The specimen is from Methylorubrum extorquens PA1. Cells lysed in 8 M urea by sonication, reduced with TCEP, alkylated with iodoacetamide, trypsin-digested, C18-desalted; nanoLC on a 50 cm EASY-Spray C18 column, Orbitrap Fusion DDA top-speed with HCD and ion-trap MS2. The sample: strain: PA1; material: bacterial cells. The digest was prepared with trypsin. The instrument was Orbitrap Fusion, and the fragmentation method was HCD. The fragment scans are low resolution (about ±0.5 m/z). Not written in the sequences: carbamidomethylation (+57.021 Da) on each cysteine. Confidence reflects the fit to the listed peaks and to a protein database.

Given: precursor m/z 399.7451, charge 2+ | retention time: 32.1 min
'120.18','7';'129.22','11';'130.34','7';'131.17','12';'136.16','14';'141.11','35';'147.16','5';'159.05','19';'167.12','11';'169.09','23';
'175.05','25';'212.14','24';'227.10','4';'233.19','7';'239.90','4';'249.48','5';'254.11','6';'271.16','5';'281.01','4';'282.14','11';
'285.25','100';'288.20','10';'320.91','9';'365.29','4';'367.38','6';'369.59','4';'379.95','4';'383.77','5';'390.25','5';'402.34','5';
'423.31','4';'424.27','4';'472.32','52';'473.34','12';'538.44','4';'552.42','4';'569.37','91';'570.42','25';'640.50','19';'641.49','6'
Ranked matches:
  ASAPAILR - 99%
Modifications: none
Elemental formula: C35H63N11O10
Calculated monoisotopic mass: 797.4759 Da
Matched intensity: 73%
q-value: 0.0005
Organism: Methylorubrum extorquens
Neutral mass: 797.476 Da
Ions assigned: 175.05: y1, 288.20: y2, 472.32: y4, 569.37: y5, 285.25: y5 2+, 640.50: y6, 320.91: y6 2+, 159.05: b2, 271.16: y2-NH3, 552.42: y5-NH3, 141.11: b2-H2O, 212.14: b3-H2O, 131.17: a2, 473.34: y4 M+1, 570.42: y5 M+1, 641.49: y6 M+1